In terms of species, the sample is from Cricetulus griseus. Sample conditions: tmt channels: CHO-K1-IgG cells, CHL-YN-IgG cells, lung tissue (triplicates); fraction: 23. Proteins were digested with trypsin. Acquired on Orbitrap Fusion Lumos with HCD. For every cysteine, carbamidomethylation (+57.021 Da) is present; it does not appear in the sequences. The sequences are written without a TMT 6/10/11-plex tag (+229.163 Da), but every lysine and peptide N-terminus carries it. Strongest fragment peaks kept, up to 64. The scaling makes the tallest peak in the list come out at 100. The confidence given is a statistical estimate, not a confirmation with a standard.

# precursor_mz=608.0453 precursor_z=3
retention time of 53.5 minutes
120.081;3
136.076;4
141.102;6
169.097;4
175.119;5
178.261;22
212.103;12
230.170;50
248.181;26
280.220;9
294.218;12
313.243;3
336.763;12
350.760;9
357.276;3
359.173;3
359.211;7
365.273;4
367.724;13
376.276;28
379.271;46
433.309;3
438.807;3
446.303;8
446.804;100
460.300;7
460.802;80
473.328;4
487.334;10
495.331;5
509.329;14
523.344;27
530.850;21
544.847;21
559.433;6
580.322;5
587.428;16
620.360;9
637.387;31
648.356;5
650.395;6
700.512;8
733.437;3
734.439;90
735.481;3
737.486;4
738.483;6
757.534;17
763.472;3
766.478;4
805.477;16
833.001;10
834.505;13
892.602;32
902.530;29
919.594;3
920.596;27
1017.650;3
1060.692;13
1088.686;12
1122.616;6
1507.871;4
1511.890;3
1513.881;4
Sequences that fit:
1) KIGYPAPNFK: very high, 99%
Modifications: only the fixed ones
Elemental formula: C79[13C]12H143N16[15N]3O19
Calculated mass: 1821.1121 Da
Matched intensity: 68%
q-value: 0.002
Termini: one end was not made by the enzyme
Residues whose order the peaks leave open: none
Peaks accounted for: 734.439 [y4] | 460.802 [b4^2+] | 230.170 [cleaved tag] | 379.271 [b3^2+] | 892.602 [a4] | 637.387 [y3] | 902.530 [y6] | 376.276 [y1] | 920.596 [b4] | 523.344 [y2] | 544.847 [b6^2+] | 757.534 [b3] | 805.477 [y5] | 587.428 [b1] | 509.329 [b5^2+] | 367.724 [y4^2+] | 1060.692 [a6] | 212.103 [internal-PN] | 294.218 [b1^2+] | 1088.686 [b6] | 620.360 [y3-NH3] | 350.760 [b2^2+] | 700.512 [b2] | 359.211 [y4-NH3^2+] | 559.433 [a1] | 141.102 [internal-PA-CO] | 650.395 [b8^2+] | 1122.616 [y8] | 136.076 [Imm-Y] | 169.097 [internal-PA] | 120.081 [Imm-F] | 1017.650 [b5] | 359.173 [internal-PNF]